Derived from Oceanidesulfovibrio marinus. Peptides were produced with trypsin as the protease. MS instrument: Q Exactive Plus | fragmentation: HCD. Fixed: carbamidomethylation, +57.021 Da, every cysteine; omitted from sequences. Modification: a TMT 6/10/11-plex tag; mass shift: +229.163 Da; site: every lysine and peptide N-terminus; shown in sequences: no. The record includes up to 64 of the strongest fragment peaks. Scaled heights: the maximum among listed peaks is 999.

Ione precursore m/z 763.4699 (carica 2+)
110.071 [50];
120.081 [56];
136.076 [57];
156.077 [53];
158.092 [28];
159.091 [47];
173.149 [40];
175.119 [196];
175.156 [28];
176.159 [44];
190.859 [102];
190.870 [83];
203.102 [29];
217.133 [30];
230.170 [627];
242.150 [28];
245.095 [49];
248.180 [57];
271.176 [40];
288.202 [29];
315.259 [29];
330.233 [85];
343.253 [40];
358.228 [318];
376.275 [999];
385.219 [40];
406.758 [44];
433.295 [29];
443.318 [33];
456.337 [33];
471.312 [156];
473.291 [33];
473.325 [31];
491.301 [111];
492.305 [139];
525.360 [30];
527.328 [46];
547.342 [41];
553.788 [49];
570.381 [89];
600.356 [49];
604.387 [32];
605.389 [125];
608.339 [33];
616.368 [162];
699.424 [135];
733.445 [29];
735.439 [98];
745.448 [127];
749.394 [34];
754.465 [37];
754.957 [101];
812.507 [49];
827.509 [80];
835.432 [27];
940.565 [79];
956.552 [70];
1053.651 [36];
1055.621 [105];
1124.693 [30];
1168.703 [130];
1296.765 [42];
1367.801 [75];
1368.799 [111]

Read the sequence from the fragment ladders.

With a charge of 2+, the precursor at m/z 763.4699 amounts to 1524.925 Da as a neutral molecule.

From a start of water plus a proton (19.018), the y ions read from the C-terminal end:
y1 175.119: +156.101 = R
y2 288.202: +113.083 = L/I
y(n) 827.509: +539.307 = a gap, not read here
y(n) 956.552: +129.043 = E
y(n) 1055.621: +99.069 = V
y(n) 1168.703: +113.082 = L/I
From the end of the y ladder to the whole peptide (MH+): 357.23 = Q with the terminal +229.16

Series: b; read from: N-terminus; start: a proton (1.007):
b1 358.228: +357.221 = Q with the terminal +229.16
b2 471.312: +113.084 = L/I
b3 570.381: +99.069 = V
b4 699.424: +129.043 = E
b5 812.507: +113.083 = L/I
b6 940.565: +128.058 = Q
b7 1053.651: +113.086 = L/I
b8 1124.693: +71.042 = A
What is left from the last b ion to MH+ less water: 383.23 = a gap, not read here

From b 1124.693, y 288.202 and the neutral mass: 114.04 = N

Matched peptide: QIVELQLANLR. Calculated mass: 1524.919 Da. The ladders do not distinguish L from I.

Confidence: 99%
Fragment matches: [(230.17, "intact tag"), (358.23, "b1"), (175.12, "y1"), (471.31, "b2"), (699.42, "b4"), (1168.70, "y10"), (1055.62, "y9"), (754.96, "prec-NH3^2+"), (570.38, "b3"), (330.23, "a1"), (827.51, "y7"), (940.57, "b6"), (956.55, "y8"), (812.51, "b5"), (271.18, "y2-NH3"), (385.22, "y3-NH3"), (754.47, "prec-H2O^2+"), (1053.65, "b7"), (443.32, "a2"), (1124.69, "b8"), (288.20, "y2"), (158.09, "y1-NH3")]